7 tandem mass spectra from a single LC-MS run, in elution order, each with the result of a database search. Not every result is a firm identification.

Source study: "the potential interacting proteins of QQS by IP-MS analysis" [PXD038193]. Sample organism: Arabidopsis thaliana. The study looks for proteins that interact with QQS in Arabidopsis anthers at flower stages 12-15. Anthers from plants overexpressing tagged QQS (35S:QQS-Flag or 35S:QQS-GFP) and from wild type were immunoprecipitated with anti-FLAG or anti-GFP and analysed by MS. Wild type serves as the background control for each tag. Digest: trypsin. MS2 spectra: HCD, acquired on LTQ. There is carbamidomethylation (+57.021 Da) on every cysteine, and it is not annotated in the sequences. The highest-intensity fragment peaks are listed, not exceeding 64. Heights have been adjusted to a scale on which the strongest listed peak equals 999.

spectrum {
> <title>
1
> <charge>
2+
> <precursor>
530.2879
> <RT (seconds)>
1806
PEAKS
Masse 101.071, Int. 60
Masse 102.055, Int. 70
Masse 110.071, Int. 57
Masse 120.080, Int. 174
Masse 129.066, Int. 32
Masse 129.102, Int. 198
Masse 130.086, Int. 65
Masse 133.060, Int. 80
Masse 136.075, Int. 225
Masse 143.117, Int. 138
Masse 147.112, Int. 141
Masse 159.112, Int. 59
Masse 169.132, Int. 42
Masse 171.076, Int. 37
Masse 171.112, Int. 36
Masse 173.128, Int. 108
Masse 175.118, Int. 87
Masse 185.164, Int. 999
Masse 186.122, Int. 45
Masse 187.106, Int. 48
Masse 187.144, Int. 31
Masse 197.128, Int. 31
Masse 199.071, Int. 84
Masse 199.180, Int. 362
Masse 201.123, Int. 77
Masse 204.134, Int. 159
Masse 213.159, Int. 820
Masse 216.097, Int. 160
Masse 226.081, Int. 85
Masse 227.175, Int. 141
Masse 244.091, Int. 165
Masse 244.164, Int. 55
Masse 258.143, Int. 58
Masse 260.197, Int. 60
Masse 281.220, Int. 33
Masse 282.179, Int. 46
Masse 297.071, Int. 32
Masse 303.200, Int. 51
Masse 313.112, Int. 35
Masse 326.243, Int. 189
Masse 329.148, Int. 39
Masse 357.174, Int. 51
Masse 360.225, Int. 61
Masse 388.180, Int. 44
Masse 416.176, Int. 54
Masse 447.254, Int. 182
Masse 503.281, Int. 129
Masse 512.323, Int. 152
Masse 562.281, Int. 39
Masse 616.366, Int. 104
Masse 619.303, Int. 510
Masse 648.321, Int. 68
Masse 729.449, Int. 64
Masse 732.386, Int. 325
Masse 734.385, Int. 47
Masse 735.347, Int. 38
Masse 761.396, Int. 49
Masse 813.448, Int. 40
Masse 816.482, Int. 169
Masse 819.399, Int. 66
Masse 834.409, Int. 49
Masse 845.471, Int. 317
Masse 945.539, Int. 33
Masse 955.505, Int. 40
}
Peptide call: NESLINELK
Confidence in the match: very high, 99%
Formula: C45H78N12O17
Matched intensity: 18%
Bonds covered: 6 of 8
Assignments:
102.055	imm. E
129.102	y1-18
130.086	y1-17
147.112	y1
216.097	a2
226.081	b2-18
244.091	b2
260.197	y2
313.112	b3-18
503.281	y4
616.366	y5
729.449	y6
816.482	y7

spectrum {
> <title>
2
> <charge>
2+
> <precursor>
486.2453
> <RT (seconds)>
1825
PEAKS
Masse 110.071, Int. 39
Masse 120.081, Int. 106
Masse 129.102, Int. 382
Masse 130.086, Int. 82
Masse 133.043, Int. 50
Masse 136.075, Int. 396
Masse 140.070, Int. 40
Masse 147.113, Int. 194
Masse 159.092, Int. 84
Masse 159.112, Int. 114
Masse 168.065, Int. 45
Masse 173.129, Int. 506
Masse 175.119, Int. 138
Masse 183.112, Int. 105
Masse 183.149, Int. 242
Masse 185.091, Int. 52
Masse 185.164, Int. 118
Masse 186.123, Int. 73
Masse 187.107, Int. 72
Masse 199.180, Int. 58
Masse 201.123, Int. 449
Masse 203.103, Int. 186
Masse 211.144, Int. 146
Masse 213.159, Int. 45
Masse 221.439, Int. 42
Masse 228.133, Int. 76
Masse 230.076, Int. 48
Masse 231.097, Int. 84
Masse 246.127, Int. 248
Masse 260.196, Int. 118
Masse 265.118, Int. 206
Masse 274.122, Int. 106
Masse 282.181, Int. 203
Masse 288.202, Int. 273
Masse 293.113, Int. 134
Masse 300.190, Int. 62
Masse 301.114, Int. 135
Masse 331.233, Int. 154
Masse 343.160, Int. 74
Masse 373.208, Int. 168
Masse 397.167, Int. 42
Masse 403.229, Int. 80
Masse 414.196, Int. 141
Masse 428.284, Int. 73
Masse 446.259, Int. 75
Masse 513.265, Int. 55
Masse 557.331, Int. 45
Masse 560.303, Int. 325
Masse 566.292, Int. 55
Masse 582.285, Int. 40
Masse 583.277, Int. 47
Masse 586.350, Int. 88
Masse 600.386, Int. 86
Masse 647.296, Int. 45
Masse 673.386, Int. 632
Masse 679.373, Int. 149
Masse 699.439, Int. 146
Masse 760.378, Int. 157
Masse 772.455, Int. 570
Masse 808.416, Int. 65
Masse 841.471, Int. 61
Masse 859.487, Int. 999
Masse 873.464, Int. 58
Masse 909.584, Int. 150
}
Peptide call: YEIYDLR
Confidence in the match: high, 90%
Formula: C45H66N10O14
Matched intensity: 15%
Bonds covered: 6 of 6
Assignments:
136.075	imm. Y
175.119	y1
265.118	a2
288.202	y2
293.113	b2
403.229	y3
566.292	y4
679.373	y5
808.416	y6

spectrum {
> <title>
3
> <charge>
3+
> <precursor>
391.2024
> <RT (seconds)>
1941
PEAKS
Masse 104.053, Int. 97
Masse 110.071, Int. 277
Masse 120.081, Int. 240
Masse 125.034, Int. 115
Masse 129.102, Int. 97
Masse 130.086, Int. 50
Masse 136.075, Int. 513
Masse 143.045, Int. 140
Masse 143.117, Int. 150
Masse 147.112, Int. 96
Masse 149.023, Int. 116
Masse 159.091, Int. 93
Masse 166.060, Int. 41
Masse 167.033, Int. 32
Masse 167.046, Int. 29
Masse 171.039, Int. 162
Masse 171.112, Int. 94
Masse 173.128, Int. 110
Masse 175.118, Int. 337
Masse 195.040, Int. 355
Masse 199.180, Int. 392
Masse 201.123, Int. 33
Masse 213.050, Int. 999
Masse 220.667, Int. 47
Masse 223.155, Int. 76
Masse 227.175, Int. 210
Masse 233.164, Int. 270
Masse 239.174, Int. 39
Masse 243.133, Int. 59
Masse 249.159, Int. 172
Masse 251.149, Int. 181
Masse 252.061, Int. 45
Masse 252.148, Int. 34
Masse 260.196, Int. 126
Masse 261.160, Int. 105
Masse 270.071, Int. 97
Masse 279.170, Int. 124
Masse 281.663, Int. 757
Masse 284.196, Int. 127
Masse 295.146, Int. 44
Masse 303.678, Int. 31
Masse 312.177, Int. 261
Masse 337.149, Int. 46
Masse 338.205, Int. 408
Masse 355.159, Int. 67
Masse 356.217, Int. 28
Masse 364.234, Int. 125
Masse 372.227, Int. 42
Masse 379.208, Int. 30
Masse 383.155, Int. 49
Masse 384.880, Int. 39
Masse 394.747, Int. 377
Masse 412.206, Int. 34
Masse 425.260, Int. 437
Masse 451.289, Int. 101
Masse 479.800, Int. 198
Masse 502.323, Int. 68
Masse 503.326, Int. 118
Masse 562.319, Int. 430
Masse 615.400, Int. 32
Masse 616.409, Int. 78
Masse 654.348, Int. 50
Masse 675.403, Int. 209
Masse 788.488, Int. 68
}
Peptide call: MSLWAEHLGK
Confidence in the match: low, 50%
Lower-ranked matches: none of these (low, 50%)
Assignments:
104.053	imm. M
110.071	imm. H
129.102	y1-18
130.086	y1-17
147.112	y1
159.091	imm. W
412.206	y7-17^2+
654.348	y6

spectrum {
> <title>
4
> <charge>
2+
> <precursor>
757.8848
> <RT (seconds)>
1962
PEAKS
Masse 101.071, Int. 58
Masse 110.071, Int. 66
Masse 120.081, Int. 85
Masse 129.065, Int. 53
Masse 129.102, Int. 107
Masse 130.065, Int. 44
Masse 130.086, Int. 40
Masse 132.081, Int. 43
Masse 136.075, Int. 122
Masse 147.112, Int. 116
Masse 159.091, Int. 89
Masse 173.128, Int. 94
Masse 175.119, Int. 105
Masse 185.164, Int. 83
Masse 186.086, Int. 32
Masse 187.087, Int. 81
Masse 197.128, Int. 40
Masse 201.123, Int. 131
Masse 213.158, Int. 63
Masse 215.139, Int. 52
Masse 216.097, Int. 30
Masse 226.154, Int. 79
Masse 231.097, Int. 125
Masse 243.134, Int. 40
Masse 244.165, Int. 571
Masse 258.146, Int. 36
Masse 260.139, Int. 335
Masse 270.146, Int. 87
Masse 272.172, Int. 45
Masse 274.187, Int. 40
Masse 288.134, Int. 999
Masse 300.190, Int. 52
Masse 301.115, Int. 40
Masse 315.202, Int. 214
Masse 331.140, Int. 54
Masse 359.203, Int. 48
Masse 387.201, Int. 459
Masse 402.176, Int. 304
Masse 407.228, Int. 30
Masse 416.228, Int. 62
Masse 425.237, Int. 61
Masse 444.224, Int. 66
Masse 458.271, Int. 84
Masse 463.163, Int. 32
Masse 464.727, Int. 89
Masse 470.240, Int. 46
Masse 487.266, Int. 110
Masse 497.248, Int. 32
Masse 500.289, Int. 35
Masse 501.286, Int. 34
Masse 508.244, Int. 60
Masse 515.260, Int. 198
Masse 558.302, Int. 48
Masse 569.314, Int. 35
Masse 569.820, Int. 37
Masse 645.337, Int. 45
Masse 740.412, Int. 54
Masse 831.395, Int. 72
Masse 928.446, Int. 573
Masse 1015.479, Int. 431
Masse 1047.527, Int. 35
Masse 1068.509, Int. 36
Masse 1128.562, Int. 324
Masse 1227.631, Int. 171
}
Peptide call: TWVISPGSNDVSPR
Confidence in the match: very high, 99%
Formula: C66H103N19O22
Matched intensity: 55%
Bonds covered: 9 of 13
Assignments:
159.091	imm. W
173.128	int IS-28
175.119	y1
185.164	int VI-28
201.123	int IS
213.158	int VI
260.139	a2
272.172	y2
288.134	b2
300.190	int VIS
359.203	y3
387.201	b3
458.271	y4
464.727	y9^2+
500.289	b4
508.244	y10^2+
831.395	y8
928.446	y9
1015.479	y10
1128.562	y11
1227.631	y12

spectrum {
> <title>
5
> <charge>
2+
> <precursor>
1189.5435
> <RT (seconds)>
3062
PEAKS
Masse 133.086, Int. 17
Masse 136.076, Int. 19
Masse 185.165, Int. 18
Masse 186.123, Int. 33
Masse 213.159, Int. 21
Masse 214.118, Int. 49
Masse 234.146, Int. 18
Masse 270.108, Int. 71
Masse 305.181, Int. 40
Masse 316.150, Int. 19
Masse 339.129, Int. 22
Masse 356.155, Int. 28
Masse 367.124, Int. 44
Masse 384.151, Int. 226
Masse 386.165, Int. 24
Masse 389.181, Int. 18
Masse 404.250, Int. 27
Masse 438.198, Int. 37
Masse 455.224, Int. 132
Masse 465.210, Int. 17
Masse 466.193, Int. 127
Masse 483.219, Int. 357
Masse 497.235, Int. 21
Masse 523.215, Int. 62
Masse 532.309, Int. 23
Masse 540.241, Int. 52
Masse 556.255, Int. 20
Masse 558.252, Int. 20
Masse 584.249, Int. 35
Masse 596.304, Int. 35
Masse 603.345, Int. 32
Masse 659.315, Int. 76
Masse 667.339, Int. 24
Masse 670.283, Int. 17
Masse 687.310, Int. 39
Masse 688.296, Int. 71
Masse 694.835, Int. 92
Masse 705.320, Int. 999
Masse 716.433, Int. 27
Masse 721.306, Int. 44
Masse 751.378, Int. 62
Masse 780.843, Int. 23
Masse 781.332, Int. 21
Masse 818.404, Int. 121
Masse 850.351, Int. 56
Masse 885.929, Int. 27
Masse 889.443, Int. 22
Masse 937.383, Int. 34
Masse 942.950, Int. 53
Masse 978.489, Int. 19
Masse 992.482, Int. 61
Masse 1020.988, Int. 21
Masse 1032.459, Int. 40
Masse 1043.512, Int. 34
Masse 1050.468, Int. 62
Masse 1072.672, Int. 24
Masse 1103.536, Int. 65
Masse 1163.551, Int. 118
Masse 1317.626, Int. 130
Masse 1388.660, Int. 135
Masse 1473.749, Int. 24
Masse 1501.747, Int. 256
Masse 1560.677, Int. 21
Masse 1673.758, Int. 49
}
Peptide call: VLGQGDADASDCMNDILAQVASK
Confidence in the match: high, 90%
Formula: C96H160N28O38S2
Matched intensity: 5%
Bonds covered: 7 of 22
Assignments:
185.165	a2
213.159	b2
234.146	y2
305.181	y3
404.250	y4
532.309	y5
603.345	y6
716.433	y7

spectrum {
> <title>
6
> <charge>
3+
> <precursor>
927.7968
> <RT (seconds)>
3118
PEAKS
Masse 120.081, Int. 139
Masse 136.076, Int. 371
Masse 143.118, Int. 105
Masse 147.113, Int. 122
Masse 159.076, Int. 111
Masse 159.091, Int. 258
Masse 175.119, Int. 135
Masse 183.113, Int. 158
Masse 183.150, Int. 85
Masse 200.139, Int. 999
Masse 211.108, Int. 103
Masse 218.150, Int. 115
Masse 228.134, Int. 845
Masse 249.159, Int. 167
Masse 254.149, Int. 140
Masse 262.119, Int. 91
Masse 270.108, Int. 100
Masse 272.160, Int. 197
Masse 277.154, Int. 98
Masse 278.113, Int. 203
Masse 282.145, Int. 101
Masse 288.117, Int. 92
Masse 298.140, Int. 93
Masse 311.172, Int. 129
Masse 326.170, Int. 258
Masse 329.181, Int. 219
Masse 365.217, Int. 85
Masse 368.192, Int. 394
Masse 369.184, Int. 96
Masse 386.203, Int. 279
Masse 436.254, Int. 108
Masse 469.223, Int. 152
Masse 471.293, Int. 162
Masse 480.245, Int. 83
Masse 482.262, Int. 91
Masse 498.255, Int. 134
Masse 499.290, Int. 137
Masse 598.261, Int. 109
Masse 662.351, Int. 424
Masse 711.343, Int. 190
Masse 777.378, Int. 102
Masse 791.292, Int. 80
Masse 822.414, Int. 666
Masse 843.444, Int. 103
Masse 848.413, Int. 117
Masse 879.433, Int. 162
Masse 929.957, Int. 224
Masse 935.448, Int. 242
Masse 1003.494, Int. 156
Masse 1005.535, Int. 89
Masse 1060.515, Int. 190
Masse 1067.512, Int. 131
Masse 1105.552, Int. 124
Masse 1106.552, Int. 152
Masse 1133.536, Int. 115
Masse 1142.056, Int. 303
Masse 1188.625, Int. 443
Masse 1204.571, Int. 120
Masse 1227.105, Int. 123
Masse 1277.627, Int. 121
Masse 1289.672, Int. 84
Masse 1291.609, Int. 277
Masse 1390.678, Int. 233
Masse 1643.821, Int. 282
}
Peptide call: NLTGIYNFTNPGVVSHNEILEMYR
Confidence in the match: very high, 99%
Formula: C124H189N33O38S
Matched intensity: 72%
Bonds covered: 17 of 23
Assignments:
120.081	imm. F
136.076	imm. Y
159.076	int TG
175.119	y1
200.139	a2
211.108	b2-17
228.134	b2
249.159	int IY-28
254.149	int PGV
262.119	int NF
272.160	int LTG
277.154	int IY
278.113	int YN
311.172	b3-18
329.181	b3
368.192	b4-18
386.203	b4
469.223	y3
471.293	a5
482.262	b5-17
499.290	b5
598.261	y4
662.351	b6
711.343	y5
822.414	y14^2+
879.433	y15^2+
929.957	y16^2+
1003.494	y17^2+
1060.515	y18^2+
1067.512	y8
1133.536	y19-17^2+
1142.056	y19^2+
1204.571	y9
1227.105	y21^2+
1277.627	y22^2+
1291.609	y10
1390.678	y11
1643.821	y14

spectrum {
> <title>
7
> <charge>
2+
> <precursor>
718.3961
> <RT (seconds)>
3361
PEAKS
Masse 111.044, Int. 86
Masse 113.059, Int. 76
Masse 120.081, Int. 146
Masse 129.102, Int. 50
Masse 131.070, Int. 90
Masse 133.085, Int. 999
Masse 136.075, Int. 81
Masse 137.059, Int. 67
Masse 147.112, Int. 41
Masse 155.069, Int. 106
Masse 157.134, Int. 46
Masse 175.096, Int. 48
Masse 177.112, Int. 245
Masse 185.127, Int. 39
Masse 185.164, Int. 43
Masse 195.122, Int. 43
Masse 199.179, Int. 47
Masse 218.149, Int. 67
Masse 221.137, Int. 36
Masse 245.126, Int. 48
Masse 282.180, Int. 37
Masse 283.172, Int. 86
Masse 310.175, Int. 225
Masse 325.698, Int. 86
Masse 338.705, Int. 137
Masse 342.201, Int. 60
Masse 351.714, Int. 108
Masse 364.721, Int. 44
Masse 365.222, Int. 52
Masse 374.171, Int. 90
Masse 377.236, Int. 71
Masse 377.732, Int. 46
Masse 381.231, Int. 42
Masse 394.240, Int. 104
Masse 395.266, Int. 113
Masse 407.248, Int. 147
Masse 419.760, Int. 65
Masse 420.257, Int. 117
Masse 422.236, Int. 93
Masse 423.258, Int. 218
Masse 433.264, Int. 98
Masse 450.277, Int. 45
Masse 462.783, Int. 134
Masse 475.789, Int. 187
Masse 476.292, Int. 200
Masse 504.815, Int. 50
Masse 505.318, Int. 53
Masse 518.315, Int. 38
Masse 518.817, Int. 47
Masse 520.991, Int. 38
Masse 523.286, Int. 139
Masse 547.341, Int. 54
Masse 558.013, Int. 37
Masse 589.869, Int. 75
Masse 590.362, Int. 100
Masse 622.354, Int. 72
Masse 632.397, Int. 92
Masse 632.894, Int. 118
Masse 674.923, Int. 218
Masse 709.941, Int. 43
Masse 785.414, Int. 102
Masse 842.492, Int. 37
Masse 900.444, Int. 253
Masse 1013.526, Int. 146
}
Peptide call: (pyro)-QVVLLDYVTGFAK
Confidence in the match: very high, 99%
Formula: C69H106N14O19
Matched intensity: 27%
Bonds covered: 9 of 12
Assignments:
120.081	imm. F
129.102	y1-18
136.075	imm. Y
147.112	y1
218.149	y2
282.180	a3
310.175	b3
342.201	int LLD
395.266	a4
422.236	y4
423.258	b4
523.286	y5
622.354	y6
785.414	y7
900.444	y8
1013.526	y9